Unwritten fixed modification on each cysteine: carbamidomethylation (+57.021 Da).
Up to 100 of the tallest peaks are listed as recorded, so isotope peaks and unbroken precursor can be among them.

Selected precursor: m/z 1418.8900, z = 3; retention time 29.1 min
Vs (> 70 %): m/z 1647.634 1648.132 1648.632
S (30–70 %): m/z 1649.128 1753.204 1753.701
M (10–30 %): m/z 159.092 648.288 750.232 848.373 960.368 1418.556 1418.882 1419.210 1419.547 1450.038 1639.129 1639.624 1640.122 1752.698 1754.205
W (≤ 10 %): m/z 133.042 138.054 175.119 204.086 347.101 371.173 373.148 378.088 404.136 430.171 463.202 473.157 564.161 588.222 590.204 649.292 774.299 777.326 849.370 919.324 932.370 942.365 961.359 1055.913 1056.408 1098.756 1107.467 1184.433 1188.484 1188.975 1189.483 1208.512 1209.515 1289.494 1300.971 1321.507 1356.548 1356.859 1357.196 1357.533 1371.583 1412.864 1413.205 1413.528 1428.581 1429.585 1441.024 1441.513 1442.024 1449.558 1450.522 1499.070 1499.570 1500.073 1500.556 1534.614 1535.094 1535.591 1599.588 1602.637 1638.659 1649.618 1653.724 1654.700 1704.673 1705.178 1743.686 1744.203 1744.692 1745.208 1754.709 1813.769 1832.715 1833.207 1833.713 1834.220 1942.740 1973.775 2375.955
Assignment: GEWGCCPIPEAVCCSDHQHCCPQGYTCVAEGQCQR selected as M+1
ID confidence: very likely
Molecular formula: C169H253N55O59S8
Calculated mass: 4252.6253 Da
Explained intensity: 82%
Backbone bonds with an ion: 23 of 34
Protein match: Progranulin (GRN, P28799)
Residues: 384-418
Species: Homo sapiens
Stretches of unproven order: G1-W3, P7-I8, P9-E10, S15-D16, H17-Q18, P22-Q23, C27-V28, G31-Q32, C33-Q34
Fragment ions:
133.042	C(cam) immonium
159.092	W immonium
175.119	y1
371.173	int CPI
373.148	b3
378.088	int GCC
404.136	int WGC
430.171	b4
463.202	y3
590.204	b5
648.288	y5
649.292	y5 isotope
750.232	b6
777.326	y6
848.373	y7
849.370	y7 isotope
932.370	a8
942.365	b8-H2O
960.368	b8
1055.913	y17++
1056.408	y17++ isotope
1107.467	y9
1188.484	y19++
1208.512	y10
1209.515	y10 isotope
1289.494	y21++
1300.971	b21++
1356.548	b12
1371.583	y11
1412.864	prec-NH3+++
1413.205	prec-NH3+++ isotope
1413.528	prec-NH3+++ 2nd isotope
1418.556	prec+++
1418.882	prec+++ isotope
1419.210	prec+++ 2nd isotope
1419.547	prec+++ 3rd isotope
1428.581	y12
1429.585	y12 isotope
1441.024	y23-NH3++
1441.513	y23-NH3++ isotope
1442.024	y23-NH3++ 2nd isotope
1449.558	y23++
1499.070	y24++
1499.570	y24++ isotope
1500.073	y24++ 2nd isotope
1534.614	y25++
1638.659	y27-H2O++
1639.129	y27-NH3++
1639.624	y27-NH3++ isotope
1640.122	y27-NH3++ 2nd isotope
1647.634	y27++
1648.132	y27++ isotope
1648.632	y27++ 2nd isotope
1649.128	y27++ 3rd isotope
1653.724	y14
1743.686	y29-H2O++
1752.698	y29++
1753.204	y29++ isotope
1753.701	y29++ 2nd isotope
1754.205	y29++ 3rd isotope
1813.769	y15
1832.715	y30++
1833.207	y30++ isotope
1833.713	y30++ 2nd isotope
1834.220	y30++ 3rd isotope
1973.775	y16
2375.955	y19

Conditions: The biological source of the sample is Homo sapiens. Urine ultrafiltration separating proteins (retentate, digested) from endogenous peptides (filtrate); each fractionated into pooled fractions (3-5, 6, 7-9); LC-MS/MS on Q Exactive, duplicate injections. Conditions of this sample: material: urine; clinical group: healthy; extract: protein fraction (ultrafiltration retentate, digested); fraction: fraction 7-9; method: LC-MS/MS, Q Exactive. The peptide ions were fragmented by HCD.